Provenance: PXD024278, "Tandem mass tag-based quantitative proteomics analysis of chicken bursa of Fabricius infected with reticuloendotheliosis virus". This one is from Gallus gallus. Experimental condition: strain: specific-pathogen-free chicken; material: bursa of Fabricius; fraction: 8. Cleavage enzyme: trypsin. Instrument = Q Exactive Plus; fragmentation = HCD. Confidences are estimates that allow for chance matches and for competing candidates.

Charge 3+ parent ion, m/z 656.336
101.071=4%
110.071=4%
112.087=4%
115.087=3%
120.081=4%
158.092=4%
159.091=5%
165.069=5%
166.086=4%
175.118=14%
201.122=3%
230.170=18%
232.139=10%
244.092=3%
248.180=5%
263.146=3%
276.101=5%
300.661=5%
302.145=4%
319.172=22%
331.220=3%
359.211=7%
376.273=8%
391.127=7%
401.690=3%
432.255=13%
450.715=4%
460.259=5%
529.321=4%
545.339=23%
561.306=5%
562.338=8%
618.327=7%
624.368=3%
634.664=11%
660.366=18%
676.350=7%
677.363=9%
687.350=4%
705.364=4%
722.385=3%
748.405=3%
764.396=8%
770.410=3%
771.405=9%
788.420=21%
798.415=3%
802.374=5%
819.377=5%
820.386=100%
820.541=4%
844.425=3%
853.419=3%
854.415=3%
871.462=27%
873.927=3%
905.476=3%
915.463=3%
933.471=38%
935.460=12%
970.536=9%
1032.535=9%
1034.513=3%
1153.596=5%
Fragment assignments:
175.118 → y_1 +R
232.139 → y_2 +G
319.172 → y_3 +S
432.255 → y_4 +L
545.339 → y_5 +L
660.366 → y_6 +D
788.420 → y_7 +Q
935.460 → y_8 +M[Oxidation]
359.211 → b_1 +[TMT6plex]-E
460.259 → b_2 +T
561.306 → b_3 +T
618.327 → b_4 +G
705.364 → b_5 +S
820.386 → b_6 +D
933.471 → b_7 +L
1032.535 → b_8 +V
158.092 → y_1-NH3
302.145 → y_3-NH3
770.410 → y_7-H2O
871.462 → y_8-CH4SO
687.350 → b_5-H2O
802.374 → b_6-H2O
915.463 → b_7-H2O
331.220 → a_1
677.363 → a_5
905.476 → a_7
201.122 → int. LS
244.092 → int. QD
276.101 → int. M[Oxidation]Q
391.127 → int. M[Oxidation]QD
101.071 → Q immonium
112.087 → R-NH3 immonium
230.170 → intact tag
Sequence: [TMT6plex]-ETTGSDLVM[Oxidation]QDLLSGR
Estimated confidence: high, 99%
Modifications: a TMT 6/10/11-plex tag on the N-terminus and oxidation on M9 | Formula: C78[13C]4H140N21[15N]O31S | Explained intensity: 73% | Bond coverage: 15 of 15 | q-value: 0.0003 | Order not shown by the fragments: none